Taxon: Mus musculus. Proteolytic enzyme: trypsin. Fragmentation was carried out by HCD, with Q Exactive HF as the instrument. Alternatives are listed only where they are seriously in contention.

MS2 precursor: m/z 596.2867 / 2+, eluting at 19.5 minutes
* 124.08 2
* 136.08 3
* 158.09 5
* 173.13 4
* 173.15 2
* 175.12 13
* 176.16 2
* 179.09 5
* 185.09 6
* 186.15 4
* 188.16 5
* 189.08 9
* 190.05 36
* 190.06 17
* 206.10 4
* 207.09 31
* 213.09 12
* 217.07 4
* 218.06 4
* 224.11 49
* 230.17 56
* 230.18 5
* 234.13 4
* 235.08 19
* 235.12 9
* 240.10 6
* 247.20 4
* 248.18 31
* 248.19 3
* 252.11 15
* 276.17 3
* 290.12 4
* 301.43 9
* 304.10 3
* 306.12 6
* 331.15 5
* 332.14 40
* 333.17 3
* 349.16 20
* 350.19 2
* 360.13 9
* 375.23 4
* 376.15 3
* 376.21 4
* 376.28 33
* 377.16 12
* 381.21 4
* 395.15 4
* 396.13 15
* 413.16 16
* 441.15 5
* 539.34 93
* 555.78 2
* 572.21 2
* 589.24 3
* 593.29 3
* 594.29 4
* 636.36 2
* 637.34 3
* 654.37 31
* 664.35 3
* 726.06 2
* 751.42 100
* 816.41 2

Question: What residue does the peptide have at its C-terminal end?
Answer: Lysine (K).

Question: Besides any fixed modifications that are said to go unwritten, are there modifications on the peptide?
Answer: Yes, as follows: acetylation on the N-terminus, oxidation on M1 and a TMT 6/10/11-plex tag on K7.

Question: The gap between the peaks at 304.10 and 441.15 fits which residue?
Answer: The step is 137.05; histidine (H) has residue mass 137.06 and matches it.

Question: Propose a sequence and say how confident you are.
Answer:
- [+42.0106]-M[+15.9949]NHPDYK[+229.1629], probability 99%

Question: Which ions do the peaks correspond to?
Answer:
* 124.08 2 unassigned
* 136.08 3 immonium Y
* 158.09 5 unassigned
* 173.13 4 unassigned
* 173.15 2 unassigned
* 175.12 13 unassigned
* 176.16 2 unassigned
* 179.09 5 unassigned
* 185.09 6 int PD-CO
* 186.15 4 unassigned
* 188.16 5 unassigned
* 189.08 9 unassigned
* 190.05 36 b(1)
* 190.06 17 unassigned
* 206.10 4 unassigned
* 207.09 31 unassigned
* 213.09 12 int PD
* 217.07 4 unassigned
* 218.06 4 unassigned
* 224.11 49 int NH-CO
* 230.17 56 whole tag
* 230.18 5 unassigned
* 234.13 4 unassigned
* 235.08 19 unassigned
* 235.12 9 int HP
* 240.10 6 b(2)-CH4SO
* 247.20 4 unassigned
* 248.18 31 unassigned
* 248.19 3 unassigned
* 252.11 15 int NH
* 276.17 3 unassigned
* 290.12 4 unassigned
* 301.43 9 unassigned
* 304.10 3 b(2)
* 306.12 6 unassigned
* 331.15 5 unassigned
* 332.14 40 unassigned
* 333.17 3 unassigned
* 349.16 20 int NHP
* 350.19 2 unassigned
* 360.13 9 unassigned
* 375.23 4 unassigned
* 376.15 3 int PDY
* 376.21 4 y(4)^2
* 376.28 33 y(1)
* 377.16 12 b(3)-CH4SO
* 381.21 4 unassigned
* 395.15 4 unassigned
* 396.13 15 unassigned
* 413.16 16 a(3)
* 441.15 5 b(3)
* 539.34 93 y(2)
* 555.78 2 unassigned
* 572.21 2 unassigned
* 589.24 3 b(5)-CH4SO
* 593.29 3 unassigned
* 594.29 4 unassigned
* 636.36 2 y(3)-H2O
* 637.34 3 y(3)-NH3
* 654.37 31 y(3)
* 664.35 3 unassigned
* 726.06 2 unassigned
* 751.42 100 y(4)
* 816.41 2 unassigned